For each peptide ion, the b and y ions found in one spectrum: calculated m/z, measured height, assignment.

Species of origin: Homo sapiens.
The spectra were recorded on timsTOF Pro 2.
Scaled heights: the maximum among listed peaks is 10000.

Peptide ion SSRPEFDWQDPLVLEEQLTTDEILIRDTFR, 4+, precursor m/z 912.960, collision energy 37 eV
624.768:10000 (b10 2+)
689.870:7607 (y11 2+)
819.363:7466 (b7)
1201.152:7183 (y20 2+)
557.268:6763 (b5)
673.294:5913 (b11 2+)
639.346:5776 (y10 2+)
1028.984:5635 (b17 2+)
729.836:5493 (b12 2+)
1133.501:5210 (b9)
1046.550:4929 (y17 2+)
796.936:4788 (y13 2+)
1162.658:4648 (y9)
860.965:4507 (y14 2+)
925.486:3943 (y15 2+)
740.394:3662 (y12 2+)
1136.050:3662 (b19 2+)
1152.626:3521 (y19 2+)
1005.442:3381 (b8)
1248.528:3381 (b10)
331.172:3098 (b3)
1613.799:3098 (b27 2+)
779.370:2957 (b13 2+)
1096.084:1831 (y18 2+)
567.254:1549 (b9 2+)
990.008:1549 (y16 2+)
704.336:1409 (b6)
1277.685:1409 (y10)
1458.665:1409 (b12)

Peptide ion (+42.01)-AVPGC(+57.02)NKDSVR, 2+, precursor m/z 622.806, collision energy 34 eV
1032.489:10000 (y9)
604.341:7358 (y5)
718.384:7168 (y6)
476.246:5659 (y4)
935.436:2075 (y8)

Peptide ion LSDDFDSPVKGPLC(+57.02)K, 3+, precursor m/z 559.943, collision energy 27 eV
702.397:10000 (y6)
307.143:8750 (y2)
782.869:8594 (y14 2+)
574.302:7656 (y5)
624.326:5938 (y11 2+)
681.840:3594 (y12 2+)
693.273:1875 (b6)
493.279:1562 (y9 2+)

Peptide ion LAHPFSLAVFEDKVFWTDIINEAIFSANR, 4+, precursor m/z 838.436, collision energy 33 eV
594.299:10000 (y5)
778.421:6348 (y7)
851.454:6201 (b15 2+)
447.231:5479 (y4)
1021.506:5386 (y9)
707.383:3701 (y6)
1052.531:3557 (b18 2+)
995.017:3511 (b17 2+)
728.385:3220 (b13 2+)
944.493:2981 (b16 2+)
354.195:2886 (y6 2+)
1212.641:2693 (b11)
468.769:2452 (b9 2+)
322.187:2307 (b3)
566.309:2307 (b5)
542.303:2260 (b10 2+)
1109.073:2260 (b19 2+)
360.199:2212 (y3)
511.257:2115 (y9 2+)
936.530:2115 (b9)
1134.568:2019 (y19 2+)
837.462:1923 (b8)
1322.676:1635 (b23 2+)
777.919:1538 (b14 2+)
907.463:1346 (y8)
1134.590:1250 (y10)
1165.615:1154 (b20 2+)
606.824:1106 (b11 2+)
766.425:1010 (b7)
1208.103:1010 (y20 2+)
664.338:529 (b12 2+)
1327.668:481 (b12)

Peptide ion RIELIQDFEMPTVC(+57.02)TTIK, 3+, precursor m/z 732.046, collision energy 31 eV
460.250:10000 (y8 2+)
919.492:9341 (y8)
434.748:7236 (b7 2+)
525.770:6841 (y9 2+)
508.282:6709 (b8 2+)
1019.515:6709 (y17 2+)
1326.643:6313 (y11)
753.462:5791 (b6)
625.403:5527 (b5)
721.391:5396 (y6)
1050.532:5000 (y9)
1144.600:5000 (b9)
822.439:4473 (y7)
512.319:3948 (b4)
622.323:3552 (y5)
1015.557:3420 (b8)
572.803:3289 (b9 2+)
1179.575:2764 (y10)
462.292:1842 (y4)
868.489:1316 (b7)
1275.640:1316 (b10)

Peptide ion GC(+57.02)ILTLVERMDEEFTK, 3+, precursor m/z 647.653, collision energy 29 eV
444.228:10000 (b4)
862.450:8789 (y14 2+)
749.366:8184 (y12 2+)
642.300:7881 (y10 2+)
805.908:6362 (y13 2+)
218.059:4092 (b2)
331.143:3635 (b3)
395.229:3484 (y3)
1283.594:3333 (y10)
698.842:3030 (y11 2+)
248.160:1666 (y2)
524.271:1515 (y4)

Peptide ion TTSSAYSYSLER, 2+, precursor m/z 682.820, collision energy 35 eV
203.103:10000 (b2)
1162.537:9697 (y10)
304.162:9243 (y2)
917.436:8940 (y7)
754.373:7422 (y6)
448.204:5303 (b5)
377.167:4849 (b4)
667.341:4546 (y5)
504.278:4395 (y4)
988.473:4092 (y8)
1061.479:1666 (b10)
417.246:1515 (y3)
1075.505:1515 (y9)